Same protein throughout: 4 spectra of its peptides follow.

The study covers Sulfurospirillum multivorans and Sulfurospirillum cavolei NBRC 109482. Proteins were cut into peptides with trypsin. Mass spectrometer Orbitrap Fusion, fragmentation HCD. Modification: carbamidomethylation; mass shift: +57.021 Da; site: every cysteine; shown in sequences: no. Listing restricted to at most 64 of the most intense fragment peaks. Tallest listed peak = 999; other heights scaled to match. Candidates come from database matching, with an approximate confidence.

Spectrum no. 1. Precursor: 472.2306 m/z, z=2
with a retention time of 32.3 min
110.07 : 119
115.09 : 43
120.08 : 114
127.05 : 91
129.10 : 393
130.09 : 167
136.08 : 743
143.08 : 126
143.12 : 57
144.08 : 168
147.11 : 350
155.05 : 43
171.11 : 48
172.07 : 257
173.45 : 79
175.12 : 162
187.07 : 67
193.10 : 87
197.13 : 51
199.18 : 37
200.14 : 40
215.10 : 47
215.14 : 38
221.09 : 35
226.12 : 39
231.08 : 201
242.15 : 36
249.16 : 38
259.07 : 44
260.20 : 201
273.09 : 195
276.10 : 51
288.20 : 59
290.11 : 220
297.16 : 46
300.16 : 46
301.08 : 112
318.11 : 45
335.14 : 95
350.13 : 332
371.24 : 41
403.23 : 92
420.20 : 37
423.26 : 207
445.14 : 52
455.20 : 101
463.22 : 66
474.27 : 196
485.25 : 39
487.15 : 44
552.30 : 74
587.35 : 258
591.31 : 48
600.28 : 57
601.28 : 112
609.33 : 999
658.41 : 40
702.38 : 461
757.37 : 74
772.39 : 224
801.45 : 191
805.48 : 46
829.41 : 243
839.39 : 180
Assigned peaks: 129.10 (y1-H2O); 130.09 (y1-NH3); 136.08 (imm Y); 144.08 (a2); 147.11 (y1); 155.05 (b2-NH3); 172.07 (b2); 187.07 (int. GE); 193.10 (int. GY-CO); 221.09 (int. GY); 260.20 (y2); 318.11 (b3-NH3); 335.14 (b3); 350.13 (int. YGE); 423.26 (y3); 463.22 (p-H2O(2+)); 552.30 (y4); 591.31 (y5-H2O); 609.33 (y5); 772.39 (y6); 829.41 (y7)
Proposed sequence: NGYGEYLK 99%

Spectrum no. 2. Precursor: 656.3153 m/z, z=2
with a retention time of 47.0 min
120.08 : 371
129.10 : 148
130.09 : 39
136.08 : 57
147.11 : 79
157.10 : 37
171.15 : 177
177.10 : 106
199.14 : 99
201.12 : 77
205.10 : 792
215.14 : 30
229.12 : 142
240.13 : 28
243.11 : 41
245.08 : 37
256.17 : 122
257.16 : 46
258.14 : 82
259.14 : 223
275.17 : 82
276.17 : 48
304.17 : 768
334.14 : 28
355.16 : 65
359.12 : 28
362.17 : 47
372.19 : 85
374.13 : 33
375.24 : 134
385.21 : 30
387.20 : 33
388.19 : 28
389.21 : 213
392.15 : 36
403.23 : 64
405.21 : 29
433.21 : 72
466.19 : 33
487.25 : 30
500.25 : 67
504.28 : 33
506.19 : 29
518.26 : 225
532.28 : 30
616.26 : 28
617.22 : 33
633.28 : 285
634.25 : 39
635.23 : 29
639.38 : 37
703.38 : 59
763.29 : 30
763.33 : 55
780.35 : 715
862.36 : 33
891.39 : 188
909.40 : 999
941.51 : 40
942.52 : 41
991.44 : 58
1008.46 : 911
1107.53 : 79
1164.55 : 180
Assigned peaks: 120.08 (imm F); 129.10 (y1-H2O); 130.09 (y1-NH3); 147.11 (y1); 157.10 (int. GV); 171.15 (int. VV-CO); 177.10 (a2); 199.14 (int. VV); 201.12 (int. VE-CO); 205.10 (b2); 229.12 (int. VE); 243.11 (int. NQ); 245.08 (int. DE); 256.17 (int. GVV); 257.16 (y2-H2O); 258.14 (y2-NH3); 275.17 (y2); 276.17 (a3); 304.17 (b3); 359.12 (int. DEN); 372.19 (y3-NH3); 374.13 (int. EFD-H2O); 375.24 (a4); 385.21 (int. GVVE); 389.21 (y3); 392.15 (int. EFD); 403.23 (b4); 500.25 (y4-H2O); 504.28 (a5); 506.19 (int. FDEN); 518.26 (y4); 532.28 (b5); 616.26 (y5-NH3); 633.28 (y5); 763.33 (y6-NH3); 780.35 (y6); 891.39 (y7-H2O); 909.40 (y7); 991.44 (y8-NH3); 1008.46 (y8); 1107.53 (y9); 1164.55 (y10)
Proposed sequence: FGVVEFDENQK 99%

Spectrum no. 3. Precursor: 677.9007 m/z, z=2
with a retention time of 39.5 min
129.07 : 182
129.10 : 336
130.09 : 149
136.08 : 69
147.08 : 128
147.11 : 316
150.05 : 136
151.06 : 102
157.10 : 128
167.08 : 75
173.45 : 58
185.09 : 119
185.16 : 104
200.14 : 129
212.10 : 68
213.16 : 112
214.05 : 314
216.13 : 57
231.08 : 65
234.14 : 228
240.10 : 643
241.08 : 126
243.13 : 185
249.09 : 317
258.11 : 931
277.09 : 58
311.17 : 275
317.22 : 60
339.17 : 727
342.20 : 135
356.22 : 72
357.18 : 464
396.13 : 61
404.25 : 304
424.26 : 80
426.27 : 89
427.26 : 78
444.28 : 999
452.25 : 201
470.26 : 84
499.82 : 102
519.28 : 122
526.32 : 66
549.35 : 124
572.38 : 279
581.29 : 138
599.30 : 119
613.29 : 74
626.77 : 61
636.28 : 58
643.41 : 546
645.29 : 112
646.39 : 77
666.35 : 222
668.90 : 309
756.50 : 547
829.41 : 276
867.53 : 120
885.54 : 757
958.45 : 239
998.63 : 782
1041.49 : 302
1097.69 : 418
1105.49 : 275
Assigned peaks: 129.10 (y1-H2O); 130.09 (y1-NH3); 147.11 (y1); 185.16 (int. VL-CO); 200.14 (int. AK); 213.16 (int. VL); 216.13 (y2-H2O); 234.14 (y2); 240.10 (b2-H2O); 241.08 (b2-NH3); 243.13 (int. LE); 258.11 (b2); 339.17 (b3-H2O); 342.20 (int. VLE); 356.22 (int. LEI); 357.18 (b3); 426.27 (y4-H2O); 427.26 (y4-NH3); 444.28 (y4); 452.25 (b4-H2O); 470.26 (b4); 499.82 (y9(2+)); 549.35 (y10(2+)); 572.38 (y5); 581.29 (b5-H2O); 599.30 (b5); 643.41 (y6); 668.90 (p-H2O(2+)); 756.50 (y7); 867.53 (y8-H2O); 885.54 (y8); 998.63 (y9); 1097.69 (y10)
Proposed sequence: EQVLEIAKPLSK 99%

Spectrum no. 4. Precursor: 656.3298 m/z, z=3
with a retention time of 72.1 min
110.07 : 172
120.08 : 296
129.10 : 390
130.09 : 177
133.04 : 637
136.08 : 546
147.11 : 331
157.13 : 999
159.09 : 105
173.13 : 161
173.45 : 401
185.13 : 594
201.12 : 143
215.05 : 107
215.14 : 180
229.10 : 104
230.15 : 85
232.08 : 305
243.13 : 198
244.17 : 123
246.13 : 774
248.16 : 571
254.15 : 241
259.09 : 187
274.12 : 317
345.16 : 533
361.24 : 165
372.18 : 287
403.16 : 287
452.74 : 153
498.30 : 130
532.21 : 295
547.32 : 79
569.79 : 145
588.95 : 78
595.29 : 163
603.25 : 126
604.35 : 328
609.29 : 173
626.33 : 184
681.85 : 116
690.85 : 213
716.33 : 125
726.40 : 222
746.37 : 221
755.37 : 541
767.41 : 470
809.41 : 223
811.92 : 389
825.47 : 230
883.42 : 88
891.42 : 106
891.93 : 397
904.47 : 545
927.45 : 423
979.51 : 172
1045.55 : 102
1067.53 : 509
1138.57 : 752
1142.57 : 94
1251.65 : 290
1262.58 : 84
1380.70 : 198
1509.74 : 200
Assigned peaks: 110.07 (imm H); 129.10 (y1-H2O); 130.09 (y1-NH3); 133.04 (imm C(cam)); 136.08 (imm Y); 147.11 (y1); 157.13 (a2); 159.09 (imm W); 185.13 (b2); 215.14 (int. IT); 230.15 (y2-H2O); 232.08 (int. AC); 243.13 (int. LE); 246.13 (int. CL-CO); 248.16 (y2); 259.09 (int. EE); 274.12 (int. CL); 345.16 (b3); 361.24 (y3); 372.18 (int. LEE); 403.16 (int. CLE); 452.74 (y7(2+)); 532.21 (int. CLEE); 547.32 (y4); 569.79 (y9(2+)); 604.35 (y5); 626.33 (y10(2+)); 681.85 (y11-H2O(2+)); 690.85 (y11(2+)); 716.33 (b6); 746.37 (y12-H2O(2+)); 755.37 (y12(2+)); 767.41 (y6); 811.92 (y13(2+)); 883.42 (y14-NH3(2+)); 891.93 (y14(2+)); 904.47 (y7); 927.45 (y15(2+)); 1067.53 (y8); 1138.57 (y9); 1251.65 (y10); 1380.70 (y11); 1509.74 (y12)
Proposed sequence: IACLEEIAYHYGWITK 99%

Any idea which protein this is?
Glucose-1-phosphate thymidylyltransferase (rfbA1, A0AA86AQ47, Sulfurospirillum multivorans).

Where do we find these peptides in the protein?
FGVVEFDENQK (143-153), IACLEEIAYHYGWITK (248-263), EQVLEIAKPLSK (264-275), NGYGEYLK (276-283).

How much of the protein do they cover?
Coverage: 47 of 287 residues, 16%.